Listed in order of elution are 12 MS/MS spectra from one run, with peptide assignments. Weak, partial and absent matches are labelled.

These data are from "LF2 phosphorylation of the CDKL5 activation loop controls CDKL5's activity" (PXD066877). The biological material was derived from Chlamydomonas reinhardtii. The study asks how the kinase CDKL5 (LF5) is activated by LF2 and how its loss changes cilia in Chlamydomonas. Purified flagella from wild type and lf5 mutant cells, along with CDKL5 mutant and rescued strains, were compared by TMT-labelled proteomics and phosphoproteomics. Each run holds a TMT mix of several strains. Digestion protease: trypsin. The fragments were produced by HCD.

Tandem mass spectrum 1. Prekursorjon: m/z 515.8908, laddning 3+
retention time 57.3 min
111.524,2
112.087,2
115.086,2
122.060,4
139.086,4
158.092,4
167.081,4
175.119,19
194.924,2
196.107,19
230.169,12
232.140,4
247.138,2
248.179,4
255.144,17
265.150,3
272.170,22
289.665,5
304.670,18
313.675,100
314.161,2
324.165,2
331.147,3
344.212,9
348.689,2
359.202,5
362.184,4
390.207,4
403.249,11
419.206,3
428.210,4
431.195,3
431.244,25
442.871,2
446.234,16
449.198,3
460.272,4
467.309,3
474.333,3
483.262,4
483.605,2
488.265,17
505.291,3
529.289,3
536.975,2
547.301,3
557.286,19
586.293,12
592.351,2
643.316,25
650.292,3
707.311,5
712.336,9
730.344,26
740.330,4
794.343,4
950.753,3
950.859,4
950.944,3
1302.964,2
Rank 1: [TMT6plex]-GGSGS[Phospho]PSGGM[Oxidation]SSPR
ID confidence: 0.98
Fragment ions: [(175.12, "y1"), (272.17, "y2"), (359.20, "y3"), (446.23, "y4"), (650.29, "y6"), (707.31, "y7"), (794.34, "y8"), (344.21, "b2"), (431.24, "b3"), (488.27, "b4"), (158.09, "y1-NH3"), (255.14, "y2-NH3"), (586.29, "y6-CH4SO"), (643.32, "y7-CH4SO"), (730.34, "y8-CH4SO"), (557.29, "b5-H3PO4"), (403.25, "a3"), (460.27, "a4"), (112.09, "R-NH3 immonium"), (230.17, "whole tag")]

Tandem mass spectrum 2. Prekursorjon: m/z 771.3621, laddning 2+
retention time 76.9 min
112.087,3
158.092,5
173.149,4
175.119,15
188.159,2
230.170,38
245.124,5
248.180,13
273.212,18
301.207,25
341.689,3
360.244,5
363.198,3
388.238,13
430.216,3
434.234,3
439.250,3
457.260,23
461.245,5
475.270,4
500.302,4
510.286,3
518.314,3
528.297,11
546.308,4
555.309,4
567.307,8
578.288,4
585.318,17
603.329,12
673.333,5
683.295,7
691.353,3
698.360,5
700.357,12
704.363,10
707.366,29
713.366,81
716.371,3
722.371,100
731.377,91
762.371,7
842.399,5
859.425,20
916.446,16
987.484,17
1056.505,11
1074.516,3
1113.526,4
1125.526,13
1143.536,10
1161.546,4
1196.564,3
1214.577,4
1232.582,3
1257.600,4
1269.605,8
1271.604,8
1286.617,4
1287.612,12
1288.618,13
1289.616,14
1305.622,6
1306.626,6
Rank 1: [TMT6plex]-ASS[Phospho]AGPPSGSATSR
ID confidence: 0.95
Fragment ions: [(175.12, "y1"), (363.20, "y3"), (434.23, "y4"), (578.29, "y6"), (762.37, "y8"), (859.43, "y9"), (430.22, "y9 2+"), (916.45, "y10"), (987.48, "y11"), (301.21, "b1"), (388.24, "b2"), (683.30, "b5"), (158.09, "y1-NH3"), (245.12, "y2-NH3"), (842.40, "y9-NH3"), (1056.51, "y12-H3PO4"), (1143.54, "y13-H3PO4"), (457.26, "b3-H3PO4"), (528.30, "b4-H3PO4"), (585.32, "b5-H3PO4"), (273.21, "a1"), (360.24, "a2"), (722.37, "prec-H3PO4 2+"), (112.09, "R-NH3 immonium"), (230.17, "whole tag")]

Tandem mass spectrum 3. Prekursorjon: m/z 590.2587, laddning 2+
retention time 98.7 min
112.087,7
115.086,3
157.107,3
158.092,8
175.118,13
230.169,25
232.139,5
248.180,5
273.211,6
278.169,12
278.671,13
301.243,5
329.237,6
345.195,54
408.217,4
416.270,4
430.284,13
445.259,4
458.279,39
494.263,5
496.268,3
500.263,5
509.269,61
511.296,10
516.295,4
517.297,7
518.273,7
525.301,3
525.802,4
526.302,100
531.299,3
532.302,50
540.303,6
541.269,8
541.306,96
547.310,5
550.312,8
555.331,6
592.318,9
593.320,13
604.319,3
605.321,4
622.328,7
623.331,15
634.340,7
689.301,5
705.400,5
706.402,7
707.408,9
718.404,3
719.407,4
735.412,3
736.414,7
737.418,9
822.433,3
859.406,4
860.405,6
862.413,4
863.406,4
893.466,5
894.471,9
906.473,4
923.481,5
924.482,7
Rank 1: [TMT6plex]-VSMSM[Oxidation]S[Phospho]GR
ID confidence: 0.85
Next best: [TMT6plex]-VSMS[Phospho]M[Oxidation]SGR (0.05)
Positional isomers that this scan does not fully resolve.
Fragment ions, taking the likeliest candidate: [(175.12, "y1"), (232.14, "y2"), (329.24, "b1"), (416.27, "b2"), (547.31, "b3"), (634.34, "b4"), (157.11, "y1-H2O"), (158.09, "y1-NH3"), (301.24, "a1"), (541.27, "prec-H3PO4 2+"), (112.09, "R-NH3 immonium"), (230.17, "whole tag")]

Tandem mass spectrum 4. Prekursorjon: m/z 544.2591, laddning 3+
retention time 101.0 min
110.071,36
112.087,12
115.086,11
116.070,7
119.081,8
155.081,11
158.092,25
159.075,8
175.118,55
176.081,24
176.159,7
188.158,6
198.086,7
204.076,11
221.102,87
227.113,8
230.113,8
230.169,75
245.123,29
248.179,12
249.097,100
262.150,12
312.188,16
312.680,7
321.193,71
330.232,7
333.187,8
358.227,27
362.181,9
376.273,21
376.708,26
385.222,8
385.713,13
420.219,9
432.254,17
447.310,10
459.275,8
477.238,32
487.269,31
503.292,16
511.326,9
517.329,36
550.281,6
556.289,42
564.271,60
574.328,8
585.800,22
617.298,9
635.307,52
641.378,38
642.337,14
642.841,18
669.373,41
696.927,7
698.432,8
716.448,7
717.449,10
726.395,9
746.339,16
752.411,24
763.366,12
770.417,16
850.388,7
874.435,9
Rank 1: [TMT6plex]-QES[Phospho]LTQASGSASR
ID confidence: 0.99
Fragment ions: [(175.12, "y1"), (262.15, "y2"), (333.19, "y3"), (420.22, "y4"), (477.24, "y5"), (564.27, "y6"), (635.31, "y7"), (763.37, "y8"), (358.23, "b1"), (487.27, "b2"), (158.09, "y1-NH3"), (245.12, "y2-NH3"), (617.30, "y7-H2O"), (746.34, "y8-NH3"), (556.29, "b3-H3PO4"), (669.37, "b4-H3PO4"), (770.42, "b5-H3PO4"), (850.39, "b5-H2O"), (330.23, "a1"), (459.28, "a2"), (112.09, "R-NH3 immonium"), (230.17, "whole tag")]

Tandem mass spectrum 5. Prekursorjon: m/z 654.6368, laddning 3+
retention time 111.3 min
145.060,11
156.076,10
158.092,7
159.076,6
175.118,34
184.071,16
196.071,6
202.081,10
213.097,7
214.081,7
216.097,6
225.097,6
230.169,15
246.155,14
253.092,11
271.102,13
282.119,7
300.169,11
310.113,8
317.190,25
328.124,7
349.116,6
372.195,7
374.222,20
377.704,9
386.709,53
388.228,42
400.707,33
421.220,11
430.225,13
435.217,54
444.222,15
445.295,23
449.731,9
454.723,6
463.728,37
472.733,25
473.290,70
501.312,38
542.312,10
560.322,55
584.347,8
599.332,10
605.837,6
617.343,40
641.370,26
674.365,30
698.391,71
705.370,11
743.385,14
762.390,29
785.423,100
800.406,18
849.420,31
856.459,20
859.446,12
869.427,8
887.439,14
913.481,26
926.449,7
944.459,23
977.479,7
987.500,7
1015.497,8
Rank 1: [TMT6plex]-SGVSGGS[Phospho]GSGASGGM[Oxidation]LAAAR
ID confidence: 0.98
Fragment ions: [(175.12, "y1"), (246.16, "y2"), (317.19, "y3"), (388.23, "y4"), (501.31, "y5"), (705.37, "y7"), (762.39, "y8"), (849.42, "y9"), (977.48, "y11"), (374.22, "b2"), (473.29, "b3"), (560.32, "b4"), (617.34, "b5"), (674.37, "b6"), (158.09, "y1-NH3"), (300.17, "y3-NH3"), (584.35, "y6-CH4SO"), (641.37, "y7-CH4SO"), (698.39, "y8-CH4SO"), (785.42, "y9-CH4SO"), (856.46, "y10-CH4SO"), (913.48, "y11-CH4SO"), (542.31, "b4-H2O"), (599.33, "b5-H2O"), (743.39, "b7-H3PO4"), (800.41, "b8-H3PO4"), (887.44, "b9-H3PO4"), (944.46, "b10-H3PO4"), (1015.50, "b11-H3PO4"), (445.30, "a3"), (145.06, "internal-SG"), (159.08, "internal-AS"), (184.07, "internal-SGG-H2O"), (202.08, "internal-SGG"), (216.10, "internal-SGA"), (349.12, "internal-SGGM[Oxidation]"), (230.17, "whole tag")]

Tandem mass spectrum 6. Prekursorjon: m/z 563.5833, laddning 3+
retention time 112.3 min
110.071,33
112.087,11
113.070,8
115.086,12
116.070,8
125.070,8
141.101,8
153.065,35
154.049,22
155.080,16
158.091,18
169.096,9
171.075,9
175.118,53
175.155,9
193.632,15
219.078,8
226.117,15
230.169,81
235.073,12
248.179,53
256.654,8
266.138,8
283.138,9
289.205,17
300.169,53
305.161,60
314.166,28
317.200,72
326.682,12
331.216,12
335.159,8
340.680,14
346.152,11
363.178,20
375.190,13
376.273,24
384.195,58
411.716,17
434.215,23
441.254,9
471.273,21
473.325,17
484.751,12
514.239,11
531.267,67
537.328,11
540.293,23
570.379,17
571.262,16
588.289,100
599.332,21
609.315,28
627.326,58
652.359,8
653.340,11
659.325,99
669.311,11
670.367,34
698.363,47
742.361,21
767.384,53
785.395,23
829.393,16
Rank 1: [TMT6plex]-SPGS[Phospho]SASM[Oxidation]AGPAGMR
ID confidence: 0.70
Next best: [TMT6plex]-SPGSS[Phospho]ASM[Oxidation]AGPAGMR (0.30)
Positional isomers that this scan does not fully resolve.
Fragment ions, taking the likeliest candidate: [(175.12, "y1"), (363.18, "y3"), (434.22, "y4"), (531.27, "y5"), (266.14, "y5 2+"), (588.29, "y6"), (659.33, "y7"), (317.20, "b1"), (471.27, "b3"), (158.09, "y1-NH3"), (346.15, "y3-NH3"), (514.24, "y5-NH3"), (571.26, "y6-NH3"), (742.36, "y8-CH4SO"), (829.39, "y9-CH4SO"), (540.29, "b4-H3PO4"), (627.33, "b5-H3PO4"), (698.36, "b6-H3PO4"), (785.40, "b7-H3PO4"), (289.21, "a1"), (141.10, "internal-PA-CO"), (155.08, "internal-PG"), (169.10, "internal-PA"), (219.08, "internal-M[Oxidation]A"), (226.12, "internal-AGP"), (235.07, "internal-SM[Oxidation]"), (283.14, "internal-GPAG"), (112.09, "R-NH3 immonium"), (230.17, "whole tag")]

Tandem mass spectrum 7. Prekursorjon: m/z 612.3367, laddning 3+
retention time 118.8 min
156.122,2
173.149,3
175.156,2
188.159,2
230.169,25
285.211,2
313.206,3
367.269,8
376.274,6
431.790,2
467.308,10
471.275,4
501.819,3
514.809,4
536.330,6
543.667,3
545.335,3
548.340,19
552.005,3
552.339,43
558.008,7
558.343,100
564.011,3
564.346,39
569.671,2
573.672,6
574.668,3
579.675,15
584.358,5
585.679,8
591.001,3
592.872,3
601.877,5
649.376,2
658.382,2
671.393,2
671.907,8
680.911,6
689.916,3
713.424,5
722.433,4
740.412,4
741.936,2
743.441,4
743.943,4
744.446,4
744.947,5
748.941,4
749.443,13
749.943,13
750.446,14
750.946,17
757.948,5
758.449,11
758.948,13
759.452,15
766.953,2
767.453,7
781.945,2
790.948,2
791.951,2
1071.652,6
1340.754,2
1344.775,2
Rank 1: [TMT6plex]-M[Oxidation]GTLSS[Phospho]AEK[TMT6plex]K[TMT6plex]
ID confidence: 0.75
Next best: [TMT6plex]-M[Oxidation]GTLS[Phospho]SAEK[TMT6plex]K[TMT6plex] (0.10)
Positional isomers that this scan does not fully resolve.
Fragment ions, taking the likeliest candidate: [(376.27, "y1"), (367.27, "y2 2+"), (431.79, "y3 2+"), (467.31, "y4 2+"), (501.82, "y5-H3PO4 2+"), (545.34, "y6-H3PO4 2+"), (601.88, "y7-H3PO4 2+"), (680.91, "y9-H3PO4 2+"), (471.28, "b3-CH4SO"), (584.36, "b4-CH4SO"), (671.39, "b5-CH4SO"), (579.68, "prec-H3PO4 3+"), (591.00, "prec-CH4SO 3+"), (230.17, "whole tag")]

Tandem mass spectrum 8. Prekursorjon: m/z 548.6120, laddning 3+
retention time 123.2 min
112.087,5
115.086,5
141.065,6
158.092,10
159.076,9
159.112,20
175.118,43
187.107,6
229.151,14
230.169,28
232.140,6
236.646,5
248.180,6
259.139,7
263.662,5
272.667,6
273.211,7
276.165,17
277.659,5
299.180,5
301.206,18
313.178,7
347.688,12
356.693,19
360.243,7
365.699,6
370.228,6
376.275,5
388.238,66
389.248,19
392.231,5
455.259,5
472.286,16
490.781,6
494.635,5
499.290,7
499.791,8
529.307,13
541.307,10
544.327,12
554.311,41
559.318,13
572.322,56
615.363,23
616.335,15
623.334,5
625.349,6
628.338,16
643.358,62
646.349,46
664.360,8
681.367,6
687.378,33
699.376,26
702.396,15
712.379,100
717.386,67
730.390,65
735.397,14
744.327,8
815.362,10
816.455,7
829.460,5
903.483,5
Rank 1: [TMT6plex]-ASPSASVASST[Phospho]LTR
ID confidence: 0.95
Fragment ions: [(175.12, "y1"), (276.17, "y2"), (389.25, "y3"), (744.33, "y6"), (815.36, "y7"), (301.21, "b1"), (388.24, "b2"), (572.32, "b4"), (643.36, "b5"), (730.39, "b6"), (829.46, "b7"), (158.09, "y1-NH3"), (259.14, "y2-NH3"), (472.29, "y4-H3PO4"), (236.65, "y4-H3PO4 2+"), (559.32, "y5-H3PO4"), (646.35, "y6-H3PO4"), (717.39, "y7-H3PO4"), (816.46, "y8-H3PO4"), (903.48, "y9-H3PO4"), (370.23, "b2-H2O"), (554.31, "b4-H2O"), (625.35, "b5-H2O"), (712.38, "b6-H2O"), (273.21, "a1"), (360.24, "a2"), (544.33, "a4"), (615.36, "a5"), (702.40, "a6"), (141.07, "internal-SA-H2O"), (159.08, "internal-SA"), (159.11, "internal-SV-CO"), (187.11, "internal-SV"), (112.09, "R-NH3 immonium"), (230.17, "whole tag")]

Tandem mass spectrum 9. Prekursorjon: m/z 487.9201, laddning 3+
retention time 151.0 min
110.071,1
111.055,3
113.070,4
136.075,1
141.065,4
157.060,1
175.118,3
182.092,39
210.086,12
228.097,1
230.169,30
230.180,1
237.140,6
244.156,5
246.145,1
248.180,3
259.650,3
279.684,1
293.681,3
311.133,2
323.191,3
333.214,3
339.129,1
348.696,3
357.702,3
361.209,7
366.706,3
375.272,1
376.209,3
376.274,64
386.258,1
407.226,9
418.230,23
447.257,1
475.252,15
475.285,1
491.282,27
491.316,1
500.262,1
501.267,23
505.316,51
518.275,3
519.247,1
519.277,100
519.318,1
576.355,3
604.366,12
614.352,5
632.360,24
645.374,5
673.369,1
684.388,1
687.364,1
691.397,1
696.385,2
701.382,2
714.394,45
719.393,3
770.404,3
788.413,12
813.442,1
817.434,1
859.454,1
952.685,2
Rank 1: [TMT6plex]-MGTLSS[Phospho]AEK[TMT6plex]
ID confidence: 0.98
Fragment ions: [(376.27, "y1"), (505.32, "y2"), (576.36, "y3"), (361.21, "b1"), (418.23, "b2"), (519.28, "b3"), (632.36, "b4"), (719.39, "b5"), (244.16, "y2-H2O 2+"), (645.37, "y4-H3PO4"), (323.19, "y4-H3PO4 2+"), (366.71, "y5-H3PO4 2+"), (501.27, "b3-H2O"), (614.35, "b4-H2O"), (701.38, "b5-H2O"), (788.41, "b6-H3PO4"), (859.45, "b7-H3PO4"), (333.21, "a1"), (491.28, "a3"), (604.37, "a4"), (691.40, "a5"), (230.17, "whole tag")]

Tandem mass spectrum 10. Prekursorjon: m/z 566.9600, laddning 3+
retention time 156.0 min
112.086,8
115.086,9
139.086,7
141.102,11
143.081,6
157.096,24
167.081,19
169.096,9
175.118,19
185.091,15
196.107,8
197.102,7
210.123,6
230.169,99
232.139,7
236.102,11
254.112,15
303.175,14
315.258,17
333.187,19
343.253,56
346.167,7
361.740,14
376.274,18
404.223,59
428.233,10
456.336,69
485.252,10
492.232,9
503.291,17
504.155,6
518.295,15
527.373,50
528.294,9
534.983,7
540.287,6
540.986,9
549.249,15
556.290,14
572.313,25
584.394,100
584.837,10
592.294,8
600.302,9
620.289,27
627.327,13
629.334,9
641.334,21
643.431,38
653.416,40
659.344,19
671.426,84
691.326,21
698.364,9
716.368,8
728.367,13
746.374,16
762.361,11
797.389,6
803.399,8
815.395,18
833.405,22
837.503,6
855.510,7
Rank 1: [TMT6plex]-LLAGSPSSSS[Phospho]VAGRT
ID confidence: 0.85
Next best: [TMT6plex]-LLAGSPSSS[Phospho]SVAGRT (0.10)
Positional isomers that this scan does not fully resolve.
Fragment ions, taking the likeliest candidate: [(333.19, "y3"), (404.22, "y4"), (503.29, "y5"), (343.25, "b1"), (456.34, "b2"), (527.37, "b3"), (584.39, "b4"), (671.43, "b5"), (855.51, "b7"), (572.31, "y6-H3PO4"), (659.34, "y7-H3PO4"), (746.37, "y8-H3PO4"), (833.41, "y9-H3PO4"), (653.42, "b5-H2O"), (837.50, "b7-H2O"), (315.26, "a1"), (643.43, "a5"), (157.10, "internal-SP-CO"), (167.08, "internal-SP-H2O"), (185.09, "internal-SP"), (112.09, "R-NH3 immonium"), (230.17, "whole tag")]

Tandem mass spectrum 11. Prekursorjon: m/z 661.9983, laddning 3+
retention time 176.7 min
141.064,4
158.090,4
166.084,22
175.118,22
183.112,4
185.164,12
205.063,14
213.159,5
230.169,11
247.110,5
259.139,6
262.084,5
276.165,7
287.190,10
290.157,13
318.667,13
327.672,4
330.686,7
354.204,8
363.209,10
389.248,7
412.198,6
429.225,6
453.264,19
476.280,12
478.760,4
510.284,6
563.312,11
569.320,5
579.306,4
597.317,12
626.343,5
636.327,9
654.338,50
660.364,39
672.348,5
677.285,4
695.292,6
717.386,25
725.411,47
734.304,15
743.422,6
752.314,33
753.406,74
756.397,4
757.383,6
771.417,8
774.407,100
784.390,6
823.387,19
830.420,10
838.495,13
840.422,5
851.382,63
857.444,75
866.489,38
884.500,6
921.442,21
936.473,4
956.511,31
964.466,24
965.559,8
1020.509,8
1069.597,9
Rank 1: [TMT6plex]-GPS[Phospho]GSGVLVM[Oxidation]GGPSSLTR
ID confidence: 0.99
Fragment ions: [(175.12, "y1"), (276.17, "y2"), (389.25, "y3"), (476.28, "y4"), (563.31, "y5"), (660.36, "y6"), (330.69, "y6 2+"), (717.39, "y7"), (774.41, "y8"), (921.44, "y9"), (1020.51, "y10"), (287.19, "b1"), (695.29, "b5"), (752.31, "b6"), (851.38, "b7"), (964.47, "b8"), (158.09, "y1-NH3"), (259.14, "y2-NH3"), (756.40, "y8-H2O"), (757.38, "y8-NH3"), (857.44, "y9-CH4SO"), (956.51, "y10-CH4SO"), (1069.60, "y11-CH4SO"), (453.26, "b3-H3PO4"), (510.28, "b4-H3PO4"), (597.32, "b5-H3PO4"), (677.29, "b5-H2O"), (654.34, "b6-H3PO4"), (734.30, "b6-H2O"), (753.41, "b7-H3PO4"), (866.49, "b8-H3PO4"), (965.56, "b9-H3PO4"), (823.39, "a7"), (936.47, "a8"), (185.16, "internal-VL-CO"), (205.06, "internal-M[Oxidation]G"), (213.16, "internal-VL"), (247.11, "internal-VM[Oxidation]"), (262.08, "internal-M[Oxidation]GG"), (230.17, "whole tag")]

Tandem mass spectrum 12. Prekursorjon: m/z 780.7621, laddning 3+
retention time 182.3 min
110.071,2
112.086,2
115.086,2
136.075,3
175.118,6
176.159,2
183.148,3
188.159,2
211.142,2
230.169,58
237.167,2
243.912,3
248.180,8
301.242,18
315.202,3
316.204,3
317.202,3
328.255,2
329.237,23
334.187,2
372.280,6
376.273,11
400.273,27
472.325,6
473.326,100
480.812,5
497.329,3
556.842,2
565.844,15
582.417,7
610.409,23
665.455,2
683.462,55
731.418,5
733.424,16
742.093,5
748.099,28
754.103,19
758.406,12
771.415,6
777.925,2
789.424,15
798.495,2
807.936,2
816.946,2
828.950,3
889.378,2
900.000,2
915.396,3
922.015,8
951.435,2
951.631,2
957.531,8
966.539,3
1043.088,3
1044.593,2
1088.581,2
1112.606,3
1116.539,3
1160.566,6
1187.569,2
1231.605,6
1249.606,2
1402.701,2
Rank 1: [TMT6plex]-VAPLPPRTS[Phospho]GAGEDPLPK[TMT6plex]
ID confidence: 0.75
Next best: [TMT6plex]-VAPLPPRT[Phospho]SGAGEDPLPK[TMT6plex] (0.20)
Positional isomers that this scan does not fully resolve.
Fragment ions, taking the likeliest candidate: [(376.27, "y1"), (473.33, "y2"), (237.17, "y2 2+"), (683.46, "y4"), (798.50, "y5"), (1112.61, "y9"), (329.24, "b1"), (400.27, "b2"), (497.33, "b3"), (610.41, "b4"), (480.81, "b7 2+"), (665.46, "y4-H2O"), (966.54, "y7-H2O"), (816.95, "y14-H3PO4 2+"), (922.02, "y16-H3PO4 2+"), (957.53, "y17-H3PO4 2+"), (565.84, "b9-H3PO4 2+"), (828.95, "b15-H3PO4 2+"), (301.24, "a1"), (372.28, "a2"), (582.42, "a4"), (748.10, "prec-H3PO4 3+"), (183.15, "internal-PL-CO"), (211.14, "internal-PL"), (112.09, "R-NH3 immonium"), (230.17, "whole tag")]